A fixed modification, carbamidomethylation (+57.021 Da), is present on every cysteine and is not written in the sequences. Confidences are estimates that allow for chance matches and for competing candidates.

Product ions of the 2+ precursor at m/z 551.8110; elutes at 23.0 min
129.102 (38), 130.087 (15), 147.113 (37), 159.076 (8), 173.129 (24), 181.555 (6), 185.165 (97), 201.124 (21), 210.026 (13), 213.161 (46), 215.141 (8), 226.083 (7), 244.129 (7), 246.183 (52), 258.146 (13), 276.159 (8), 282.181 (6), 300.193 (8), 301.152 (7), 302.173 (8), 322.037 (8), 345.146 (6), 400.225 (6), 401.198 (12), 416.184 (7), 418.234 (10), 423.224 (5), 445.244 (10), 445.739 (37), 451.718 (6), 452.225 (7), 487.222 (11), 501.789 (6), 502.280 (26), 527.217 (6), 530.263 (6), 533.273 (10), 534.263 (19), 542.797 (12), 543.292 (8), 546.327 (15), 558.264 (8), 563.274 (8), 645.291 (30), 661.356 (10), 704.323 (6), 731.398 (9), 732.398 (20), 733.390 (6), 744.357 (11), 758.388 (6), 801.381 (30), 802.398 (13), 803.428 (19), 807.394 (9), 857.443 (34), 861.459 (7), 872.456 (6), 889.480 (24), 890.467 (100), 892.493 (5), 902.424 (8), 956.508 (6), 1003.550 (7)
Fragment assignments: 147.11 y(1) +K, 246.18 y(2) +V, 418.23 y(4) +GN[+0.9840], 546.33 y(5) +K, 661.36 y(6) +D, 732.40 y(7) +A, 803.43 y(8) +A, 890.47 y(9) +S, 445.74 y(9)++, 1003.55 y(10) +L, 502.28 y(10)++, 213.16 b(2) +VL, 300.19 b(3) +S, 857.44 b(9), 956.51 b(10) +V, 129.10 y(1)-H2O, 130.09 y(1)-NH3, 400.23 y(4)-H2O, 401.20 y(4)-NH3, 872.46 y(9)-H2O, 282.18 b(3)-H2O, 185.17 a(2), 542.80 p-H2O++, 543.29 p-NH3++, 159.08 int. SA, 173.13 int. LS-CO, 201.12 int. LS, 244.13 int. DK, 301.15 int. DKG, 345.15 int. SAAD, 416.18 int. DKGN[+0.9840]
Assignment: VLSAADKGN[+0.9840]VK (0.99)
Elemental formula: C47H83N13O17; Theoretical neutral mass: 1101.6030 Da; Share of listed intensity explained: 68%; Protein match: Hemoglobin subunit alpha (HBA, P01966); Residues: 2-12; Measured neutral mass: 1101.607 Da; Order not fixed by the main ion series: G8-N9

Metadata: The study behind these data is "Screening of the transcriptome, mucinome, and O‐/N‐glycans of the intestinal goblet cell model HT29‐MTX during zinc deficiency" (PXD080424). The sample was obtained from Homo sapiens. The proteins were cleaved with trypsin. Instrument = Orbitrap Eclipse; fragmentation = HCD.